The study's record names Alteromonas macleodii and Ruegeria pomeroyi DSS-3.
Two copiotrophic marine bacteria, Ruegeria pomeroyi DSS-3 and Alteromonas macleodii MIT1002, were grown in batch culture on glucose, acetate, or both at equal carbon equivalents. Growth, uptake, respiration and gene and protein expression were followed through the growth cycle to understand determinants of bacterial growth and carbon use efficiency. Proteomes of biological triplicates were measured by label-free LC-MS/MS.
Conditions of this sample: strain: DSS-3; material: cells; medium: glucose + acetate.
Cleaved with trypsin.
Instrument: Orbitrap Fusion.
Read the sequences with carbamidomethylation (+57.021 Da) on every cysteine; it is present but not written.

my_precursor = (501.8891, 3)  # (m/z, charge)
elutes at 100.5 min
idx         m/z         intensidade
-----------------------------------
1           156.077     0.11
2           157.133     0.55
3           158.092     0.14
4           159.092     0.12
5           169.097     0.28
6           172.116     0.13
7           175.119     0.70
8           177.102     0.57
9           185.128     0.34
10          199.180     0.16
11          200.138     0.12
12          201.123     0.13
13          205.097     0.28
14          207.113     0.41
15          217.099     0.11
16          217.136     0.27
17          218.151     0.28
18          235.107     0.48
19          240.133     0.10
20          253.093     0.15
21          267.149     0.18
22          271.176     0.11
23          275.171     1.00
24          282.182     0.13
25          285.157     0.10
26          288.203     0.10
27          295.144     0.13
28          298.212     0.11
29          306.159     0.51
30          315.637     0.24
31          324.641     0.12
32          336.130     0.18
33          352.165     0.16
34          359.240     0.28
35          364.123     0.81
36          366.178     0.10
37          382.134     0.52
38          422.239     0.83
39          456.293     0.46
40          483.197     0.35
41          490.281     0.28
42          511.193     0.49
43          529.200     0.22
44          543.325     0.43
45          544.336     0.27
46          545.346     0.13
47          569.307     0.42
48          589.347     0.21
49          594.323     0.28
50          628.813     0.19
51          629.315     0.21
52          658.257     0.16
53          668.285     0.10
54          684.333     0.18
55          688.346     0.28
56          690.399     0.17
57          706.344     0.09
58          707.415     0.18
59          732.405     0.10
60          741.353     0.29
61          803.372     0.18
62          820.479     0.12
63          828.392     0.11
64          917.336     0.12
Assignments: 218.151 is y2; 275.171 is y3; 422.239 is y4; 569.307 is y5; 285.157 is y5^2; 684.333 is y6; 741.353 is y7; 828.392 is y8; 382.134 is b3; 529.200 is b4; 200.138 is y2-H2O; 201.123 is y2-NH3; 364.123 is b3-H2O; 511.193 is b4-H2O; 658.257 is b5-H2O; 917.336 is b8-H2O; 352.165 is int FFG
Likeliest peptide: EDHFFSGDFFGAK
How sure: 0.99
Elemental formula: C71H90N16O21 | Theoretical neutral mass: 1502.6466 Da | Explained intensity: 35% | Bond coverage: 9 of 12 | Protein's organism: Ruegeria pomeroyi | Order taken from the database: E1-H3, A12-K13